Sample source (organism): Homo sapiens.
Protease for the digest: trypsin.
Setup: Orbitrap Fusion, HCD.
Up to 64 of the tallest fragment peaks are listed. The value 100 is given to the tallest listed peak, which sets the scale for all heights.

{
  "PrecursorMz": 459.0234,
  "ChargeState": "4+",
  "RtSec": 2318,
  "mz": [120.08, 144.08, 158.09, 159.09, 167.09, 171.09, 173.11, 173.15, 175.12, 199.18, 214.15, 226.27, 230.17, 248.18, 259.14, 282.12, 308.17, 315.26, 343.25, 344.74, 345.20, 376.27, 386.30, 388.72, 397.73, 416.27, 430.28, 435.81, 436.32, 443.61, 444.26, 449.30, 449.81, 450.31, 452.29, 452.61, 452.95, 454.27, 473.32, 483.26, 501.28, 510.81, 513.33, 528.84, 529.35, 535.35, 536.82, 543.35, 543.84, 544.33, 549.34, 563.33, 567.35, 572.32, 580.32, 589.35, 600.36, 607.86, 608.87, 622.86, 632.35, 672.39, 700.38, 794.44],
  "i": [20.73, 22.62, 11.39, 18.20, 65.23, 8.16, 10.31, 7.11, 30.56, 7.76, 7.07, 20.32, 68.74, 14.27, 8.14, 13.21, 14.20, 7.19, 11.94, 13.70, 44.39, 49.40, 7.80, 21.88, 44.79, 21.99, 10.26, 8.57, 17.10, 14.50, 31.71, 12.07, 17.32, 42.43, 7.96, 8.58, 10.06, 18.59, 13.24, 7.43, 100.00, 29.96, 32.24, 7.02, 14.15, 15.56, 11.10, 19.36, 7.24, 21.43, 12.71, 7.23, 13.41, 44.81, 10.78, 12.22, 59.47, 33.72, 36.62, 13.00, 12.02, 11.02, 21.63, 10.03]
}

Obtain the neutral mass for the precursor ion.
Mass (neutral) 1832.064 Da, computed as (m/z − 1.00728) × 4.

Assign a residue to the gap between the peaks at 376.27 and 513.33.
The two peaks differ by 137.06; this matches histidine (H), residue mass 137.06.

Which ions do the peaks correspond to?
mz,ion
376.27,y1
513.33,y2
600.36,y3
794.44,y4
397.73,y4++
454.27,y5++
510.81,y6++
567.35,y7++
345.20,b1
444.26,b2
501.28,b3
572.32,b4
700.38,b5
388.72,y4-H2O++
622.86,y8-NH3++
416.27,a2
544.33,a4
282.12,H[Carbamidomethyl]S internal
308.17,LH[Carbamidomethyl] internal
230.17,cleaved tag

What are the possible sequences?
[TMT6plex]-DVGAQILLH[Carbamidomethyl]SHK[TMT6plex] (prob. 0.90)

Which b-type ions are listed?
b1, b2, b3, b4 and b5.